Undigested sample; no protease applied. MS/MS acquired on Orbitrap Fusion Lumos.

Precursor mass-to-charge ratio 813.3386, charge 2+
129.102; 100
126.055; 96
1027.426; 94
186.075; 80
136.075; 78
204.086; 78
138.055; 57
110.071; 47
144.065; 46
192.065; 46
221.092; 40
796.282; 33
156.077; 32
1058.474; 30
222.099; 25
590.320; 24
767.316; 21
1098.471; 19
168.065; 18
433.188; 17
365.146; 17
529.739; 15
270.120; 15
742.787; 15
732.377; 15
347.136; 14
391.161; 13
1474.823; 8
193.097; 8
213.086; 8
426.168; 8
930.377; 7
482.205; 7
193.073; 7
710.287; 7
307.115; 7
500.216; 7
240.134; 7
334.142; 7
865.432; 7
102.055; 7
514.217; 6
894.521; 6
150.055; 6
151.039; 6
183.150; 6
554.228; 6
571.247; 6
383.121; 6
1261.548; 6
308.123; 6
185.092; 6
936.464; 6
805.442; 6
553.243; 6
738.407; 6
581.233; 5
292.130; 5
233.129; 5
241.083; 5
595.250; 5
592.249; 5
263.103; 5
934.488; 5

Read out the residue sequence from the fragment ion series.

Given a precursor m/z of 813.3386 and a charge of 2+, the neutral mass equals 1624.663 Da.

The y series goes from the C-terminus, and its starting value is water plus a proton (19.018):
y1 156.077: +137.059 = H
y 270.120: +114.043 = perhaps N, or G + G
y 433.188: +163.068 = Y
y 710.287: +277.099 = a gap consistent with N + Y
y 767.316: +57.029 = G
y 930.377: +163.061 = Y
y 1027.426: +97.049 = P
y 1098.471: +71.045 = A
y 1261.548: +163.077 = Y
From: last y ion; to: whole peptide (MH+); difference: 364.12 = a gap (residues unknown)

Start at 1.007 (a proton) and follow the b series from the N-terminus:
b 308.123: +307.116 = a gap (residues unknown)
b 365.146: +57.023 = G

From these steps alone: (307.116 Da)GYAPYG(277.099 Da)Y(114.043 Da)H.

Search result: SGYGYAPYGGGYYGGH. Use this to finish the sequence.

SGY weighs 307.117, for the gap of 307.116.
GGY weighs 277.106, for the gap of 277.099.
GG weighs 114.043, for the gap of 114.043.
Calculated mass 1624.658 Da; observed 1624.663 Da.

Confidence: 0.99
Fragment assignments:
156.077  y1
270.120  y3
433.188  y4
710.287  y7
767.316  y8
930.377  y9
1027.426  y10
514.217  y10^2+
1098.471  y11
1261.548  y12
308.123  b3
365.146  b4
347.136  b4-H2O
581.233  b6-H2O
292.130  GYA internal
595.250  PYGGGY internal
110.071  Imm-H
136.075  Imm-Y